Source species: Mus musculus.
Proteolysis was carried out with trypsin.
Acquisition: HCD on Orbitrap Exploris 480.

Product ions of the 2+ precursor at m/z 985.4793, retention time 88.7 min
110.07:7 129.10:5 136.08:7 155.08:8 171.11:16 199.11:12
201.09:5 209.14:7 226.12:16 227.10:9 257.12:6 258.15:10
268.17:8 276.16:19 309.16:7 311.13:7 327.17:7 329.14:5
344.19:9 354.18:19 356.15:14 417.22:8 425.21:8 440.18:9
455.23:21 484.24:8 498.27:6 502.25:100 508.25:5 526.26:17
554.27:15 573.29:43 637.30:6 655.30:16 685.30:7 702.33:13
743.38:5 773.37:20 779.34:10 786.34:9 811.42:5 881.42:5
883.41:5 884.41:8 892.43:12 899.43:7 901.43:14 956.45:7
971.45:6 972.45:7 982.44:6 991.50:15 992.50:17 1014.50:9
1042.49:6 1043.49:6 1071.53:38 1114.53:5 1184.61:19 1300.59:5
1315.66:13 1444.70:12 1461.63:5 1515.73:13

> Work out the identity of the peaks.
m/z 129.10: y1-H2O
m/z 171.11: a2
m/z 199.11: b2
m/z 201.09: internal AE
m/z 226.12: internal PQ
m/z 227.10: internal PE
m/z 257.12: internal QQ
m/z 258.15: y2-H2O
m/z 276.16: y2
m/z 309.16: b3-H2O
m/z 311.13: internal QAE-H2O
m/z 327.17: b3
m/z 329.14: internal QAE
m/z 354.18: internal PQQ
m/z 356.15: internal PEE
m/z 425.21: internal PQQA
m/z 455.23: b4
m/z 484.24: y4-H2O
m/z 502.25: y4
m/z 508.25: b5-H2O
m/z 526.26: b5
m/z 573.29: y5
m/z 637.30: b6-H2O
m/z 655.30: b6
m/z 685.30: y6-NH3
m/z 702.33: y6
m/z 773.37: y7
m/z 786.34: b7
m/z 881.42: b8-H2O
m/z 883.41: y8-H2O
m/z 884.41: y8-NH3
m/z 899.43: b8
m/z 901.43: y8
m/z 956.45: b9
m/z 1014.50: y9
m/z 1071.53: y10
m/z 1184.61: y11
m/z 1315.66: y12
m/z 1444.70: y13
m/z 1515.73: y14

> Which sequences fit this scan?
1) TPQQAEMLGLQAEAPEEK	99%
Probable co-eluting peptide: HVNGQDQIVPGLYAC[+57.0215]GEAAC[+57.0215]ASVHGANR/3 at m/z 984.47, with y4 417.22, b7 779.34, y8 811.42, b8 892.43, y9 971.45, b9 991.50